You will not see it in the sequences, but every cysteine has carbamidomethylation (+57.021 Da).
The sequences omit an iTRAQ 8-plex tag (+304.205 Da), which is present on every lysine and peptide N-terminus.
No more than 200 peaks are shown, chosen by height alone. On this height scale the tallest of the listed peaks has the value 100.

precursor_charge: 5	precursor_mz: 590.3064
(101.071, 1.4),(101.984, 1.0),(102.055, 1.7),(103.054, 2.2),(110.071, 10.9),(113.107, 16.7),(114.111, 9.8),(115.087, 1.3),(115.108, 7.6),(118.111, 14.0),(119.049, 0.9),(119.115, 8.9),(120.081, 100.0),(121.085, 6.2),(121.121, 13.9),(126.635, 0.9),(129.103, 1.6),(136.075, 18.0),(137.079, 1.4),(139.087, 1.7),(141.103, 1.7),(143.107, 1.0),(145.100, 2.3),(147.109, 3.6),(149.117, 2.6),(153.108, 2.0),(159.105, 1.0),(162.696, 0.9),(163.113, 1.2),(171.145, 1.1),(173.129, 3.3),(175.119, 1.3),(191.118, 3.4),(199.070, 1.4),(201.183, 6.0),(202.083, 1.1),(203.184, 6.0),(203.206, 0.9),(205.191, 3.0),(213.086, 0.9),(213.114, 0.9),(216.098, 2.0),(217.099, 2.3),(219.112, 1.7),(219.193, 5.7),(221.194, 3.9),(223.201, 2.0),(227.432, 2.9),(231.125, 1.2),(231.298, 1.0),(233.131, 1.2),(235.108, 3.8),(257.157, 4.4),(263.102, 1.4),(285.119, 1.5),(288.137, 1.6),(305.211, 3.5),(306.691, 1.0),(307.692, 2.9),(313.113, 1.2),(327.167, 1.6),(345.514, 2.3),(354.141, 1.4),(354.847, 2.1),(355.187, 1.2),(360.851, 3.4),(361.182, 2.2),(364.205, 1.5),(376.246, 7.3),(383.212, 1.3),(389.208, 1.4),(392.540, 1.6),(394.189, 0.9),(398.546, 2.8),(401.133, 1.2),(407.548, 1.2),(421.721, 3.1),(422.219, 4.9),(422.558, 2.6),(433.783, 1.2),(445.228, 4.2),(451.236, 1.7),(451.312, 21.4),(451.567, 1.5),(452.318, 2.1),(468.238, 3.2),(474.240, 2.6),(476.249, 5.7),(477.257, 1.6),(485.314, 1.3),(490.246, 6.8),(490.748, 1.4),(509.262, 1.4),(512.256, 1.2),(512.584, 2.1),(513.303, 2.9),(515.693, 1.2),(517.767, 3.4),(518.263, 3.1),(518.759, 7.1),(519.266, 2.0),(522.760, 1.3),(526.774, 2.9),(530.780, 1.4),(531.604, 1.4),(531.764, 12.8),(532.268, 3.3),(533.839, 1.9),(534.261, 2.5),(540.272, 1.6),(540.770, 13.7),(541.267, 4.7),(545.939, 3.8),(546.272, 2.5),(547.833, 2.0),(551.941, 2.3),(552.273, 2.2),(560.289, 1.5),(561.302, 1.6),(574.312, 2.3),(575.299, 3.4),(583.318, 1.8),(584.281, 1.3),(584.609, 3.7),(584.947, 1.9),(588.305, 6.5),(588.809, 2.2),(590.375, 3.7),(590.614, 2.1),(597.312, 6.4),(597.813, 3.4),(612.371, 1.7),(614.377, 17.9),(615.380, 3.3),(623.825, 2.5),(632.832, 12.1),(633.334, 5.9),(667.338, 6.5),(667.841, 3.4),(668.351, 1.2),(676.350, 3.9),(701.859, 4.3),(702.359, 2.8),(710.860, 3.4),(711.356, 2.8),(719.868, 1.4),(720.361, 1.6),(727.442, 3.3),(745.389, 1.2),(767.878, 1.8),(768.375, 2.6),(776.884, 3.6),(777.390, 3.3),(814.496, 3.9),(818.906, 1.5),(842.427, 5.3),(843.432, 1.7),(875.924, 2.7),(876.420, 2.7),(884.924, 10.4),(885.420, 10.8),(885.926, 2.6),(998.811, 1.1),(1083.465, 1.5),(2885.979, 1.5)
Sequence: AHVDDHTLASSNTDFAFSLYK
Confidence: near certain, 99%
Not ruled out: n/a
Matched intensity: 55%
Cleavages seen: 17 of 20
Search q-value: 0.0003
Order not shown by the fragments: F15-F17, S18-L19
Marked peaks: {"451.312": "y1", "614.377": "y2", "307.692": "y2(2+)", "814.496": "y4", "376.246": "b1", "513.303": "b2", "257.157": "b2(2+)", "612.371": "b3", "306.691": "b3(2+)", "364.205": "b4(2+)", "842.427": "b5", "421.721": "b5(2+)", "490.246": "b6(2+)", "327.167": "b6(3+)", "540.770": "b7(2+)", "360.851": "b7(3+)", "597.312": "b8(2+)", "398.546": "b8(3+)", "632.832": "b9(2+)", "422.219": "b9(3+)", "676.350": "b10(2+)", "451.236": "b10(3+)", "719.868": "b11(2+)", "776.884": "b12(2+)", "551.941": "b13(3+)", "884.924": "b14(2+)", "531.764": "b7-18(2+)", "588.305": "b8-18(2+)", "623.825": "b9-18(2+)", "667.338": "b10-18(2+)", "710.860": "b11-18(2+)", "767.878": "b12-18(2+)", "768.375": "b12-17(2+)", "818.906": "b13-17(2+)", "875.924": "b14-18(2+)", "485.314": "a2", "191.118": "FA-28 internal", "202.083": "SN internal", "216.098": "NT internal", "219.112": "FA internal", "235.108": "FS internal", "263.102": "DF internal", "354.141": "DHT internal", "110.071": "imm(H)", "136.075": "imm(Y)", "305.211": "whole tag", "113.107": "reporter ion", "114.111": "reporter ion", "115.108": "reporter ion", "118.111": "reporter ion", "119.115": "reporter ion", "121.121": "reporter ion", "137.079": "imm(Y) 13C", "361.182": "b7(3+) 13C", "451.567": "b10(3+) 13C", "452.318": "y1 13C", "490.748": "b6(2+) 13C", "532.268": "b7-18(2+) 13C", "541.267": "b7(2+) 13C", "552.273": "b13(3+) 13C", "588.809": "b8-18(2+) 13C", "597.813": "b8(2+) 13C", "615.380": "y2 13C", "633.334": "b9(2+) 13C", "667.841": "b10-18(2+) 13C", "711.356": "b11-18(2+) 13C", "777.390": "b12(2+) 13C", "843.432": "b5 13C", "876.420": "b14-18(2+) 13C", "885.420": "b14(2+) 13C", "885.926": "b14(2+) 13C2"}

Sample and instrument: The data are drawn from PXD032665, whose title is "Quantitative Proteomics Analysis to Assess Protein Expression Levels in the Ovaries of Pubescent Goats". Sample species: Capra hircus. Proteins were cut into peptides with trypsin. Mass spectrometer used: Q Exactive HF.